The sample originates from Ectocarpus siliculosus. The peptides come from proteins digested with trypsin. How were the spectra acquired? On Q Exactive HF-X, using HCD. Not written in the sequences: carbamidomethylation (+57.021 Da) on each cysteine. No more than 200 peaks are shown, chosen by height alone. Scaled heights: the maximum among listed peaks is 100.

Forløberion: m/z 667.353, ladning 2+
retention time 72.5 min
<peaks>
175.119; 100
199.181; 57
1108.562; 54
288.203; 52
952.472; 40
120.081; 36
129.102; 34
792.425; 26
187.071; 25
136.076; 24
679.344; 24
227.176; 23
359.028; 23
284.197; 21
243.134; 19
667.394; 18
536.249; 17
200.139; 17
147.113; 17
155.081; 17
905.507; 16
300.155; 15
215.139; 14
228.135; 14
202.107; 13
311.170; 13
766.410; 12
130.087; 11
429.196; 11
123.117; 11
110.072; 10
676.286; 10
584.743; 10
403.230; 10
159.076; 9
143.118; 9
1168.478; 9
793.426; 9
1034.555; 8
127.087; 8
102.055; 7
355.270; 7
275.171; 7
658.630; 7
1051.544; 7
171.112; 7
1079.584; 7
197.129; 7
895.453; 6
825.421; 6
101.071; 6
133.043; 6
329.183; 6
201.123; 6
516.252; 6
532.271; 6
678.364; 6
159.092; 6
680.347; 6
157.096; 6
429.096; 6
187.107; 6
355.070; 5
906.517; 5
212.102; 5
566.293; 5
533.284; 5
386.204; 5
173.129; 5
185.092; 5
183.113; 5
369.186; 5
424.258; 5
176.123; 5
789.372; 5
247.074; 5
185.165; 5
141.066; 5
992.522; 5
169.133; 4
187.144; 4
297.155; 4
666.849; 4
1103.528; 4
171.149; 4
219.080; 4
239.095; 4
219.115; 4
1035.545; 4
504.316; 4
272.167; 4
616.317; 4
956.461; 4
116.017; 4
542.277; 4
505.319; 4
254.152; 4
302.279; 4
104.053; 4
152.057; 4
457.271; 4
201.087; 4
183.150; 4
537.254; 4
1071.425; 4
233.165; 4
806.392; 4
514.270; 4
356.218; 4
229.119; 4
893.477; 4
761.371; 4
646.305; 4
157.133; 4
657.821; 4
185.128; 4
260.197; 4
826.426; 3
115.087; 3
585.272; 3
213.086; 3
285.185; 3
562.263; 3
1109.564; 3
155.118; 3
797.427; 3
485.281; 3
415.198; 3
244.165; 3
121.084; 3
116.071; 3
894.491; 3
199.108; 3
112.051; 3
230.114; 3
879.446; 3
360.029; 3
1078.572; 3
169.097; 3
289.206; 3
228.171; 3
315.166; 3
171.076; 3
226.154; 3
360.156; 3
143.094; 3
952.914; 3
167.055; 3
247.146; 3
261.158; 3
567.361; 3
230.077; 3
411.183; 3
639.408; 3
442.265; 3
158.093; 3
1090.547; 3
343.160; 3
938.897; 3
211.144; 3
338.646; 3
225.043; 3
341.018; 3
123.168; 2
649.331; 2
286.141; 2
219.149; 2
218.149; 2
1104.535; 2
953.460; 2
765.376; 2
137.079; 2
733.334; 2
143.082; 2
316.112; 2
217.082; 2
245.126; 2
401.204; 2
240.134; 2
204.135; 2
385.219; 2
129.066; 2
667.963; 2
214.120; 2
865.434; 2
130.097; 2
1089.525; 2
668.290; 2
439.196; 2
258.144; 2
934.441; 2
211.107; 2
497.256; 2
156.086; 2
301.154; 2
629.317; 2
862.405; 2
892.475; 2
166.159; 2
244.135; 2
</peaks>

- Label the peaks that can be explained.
  immonium Q (101.071); immonium E (102.055); immonium F (120.081); immonium F M+1 (121.084); y1-H2O (129.102); y1-NH3 (130.087); y1 (147.113); a2 (159.076); b2 (187.071); y2-H2O (200.139); y2-NH3 (201.123); y2 (218.149); y3-NH3 (258.144); y3 (275.171); b3 (300.155); int(LEI) (356.218); y4-H2O (385.219); y4-NH3 (386.204); a4 (401.204); y4 (403.230); b4-H2O (411.183); b4 (429.196); y5 (532.271); b5 (542.277); y6 (679.344); y6 M+1 (680.347); y7 (792.425); y7 M+1 (793.426); y8 (905.507); y8 M+1 (906.517); y9 (1034.555)

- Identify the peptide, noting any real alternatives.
  GELEILFEQGAK
Confidence in the match: very strong, 99%
Likely co-fragmented peptide: LIGVGESLYDLR (2+), giving y1 (175.119); b2 (227.176); b3 (284.197); y2 (288.203); y4 (566.293); y6 (766.410); y7 (895.453); y8 (952.472); y9 (1051.544); y10 (1108.562)